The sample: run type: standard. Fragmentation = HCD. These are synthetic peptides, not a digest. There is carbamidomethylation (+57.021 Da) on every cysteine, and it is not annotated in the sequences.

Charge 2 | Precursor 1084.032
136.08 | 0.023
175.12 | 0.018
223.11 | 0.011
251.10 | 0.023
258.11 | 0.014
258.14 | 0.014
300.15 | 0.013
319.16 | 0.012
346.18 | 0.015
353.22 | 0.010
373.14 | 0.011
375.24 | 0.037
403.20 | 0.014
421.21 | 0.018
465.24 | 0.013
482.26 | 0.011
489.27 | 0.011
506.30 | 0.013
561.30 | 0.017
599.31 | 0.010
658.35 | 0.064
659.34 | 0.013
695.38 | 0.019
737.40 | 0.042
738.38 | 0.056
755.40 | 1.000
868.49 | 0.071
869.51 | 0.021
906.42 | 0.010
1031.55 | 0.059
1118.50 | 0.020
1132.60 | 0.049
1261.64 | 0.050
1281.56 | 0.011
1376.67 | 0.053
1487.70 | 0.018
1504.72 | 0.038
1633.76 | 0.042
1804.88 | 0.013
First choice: YSIGLEQDETYIPPGESLR
Chance of being right: 99%
Modified residues: none | Molecular formula: C96H147N23O34 | Monoisotopic mass: 2166.0481 Da | Share of listed intensity explained: 93% | Bond coverage: 14 of 18 | Measured neutral mass: 2166.049 Da | Order taken from the database: Y1-S2, I3-G4, G15-E16, S17-L18
Assignments: y1+ (175.12) | y3+ (375.24) | y5+ (561.30) | y6+ (658.35) | y7+ (755.40) | y8+ (868.49) | y9+ (1031.55) | y10+ (1132.60) | y11+ (1261.64) | y12+ (1376.67) | y13+ (1504.72) | y14+ (1633.76) | b2+ (251.10) | b4+ (421.21) | b8+ (906.42) | y7-H2O+ (737.40) | y7-NH3+ (738.38) | y13-NH3+ (1487.70) | b3-H2O+ (346.18) | b4-H2O+ (403.20) | b10-H2O+ (1118.50) | b11-H2O+ (1281.56) | a2+ (223.11) | int(EQ) (258.11) | int(SIG) (258.14) | int(GLE) (300.15) | int(EQD) (373.14) | Imm-Y (136.08)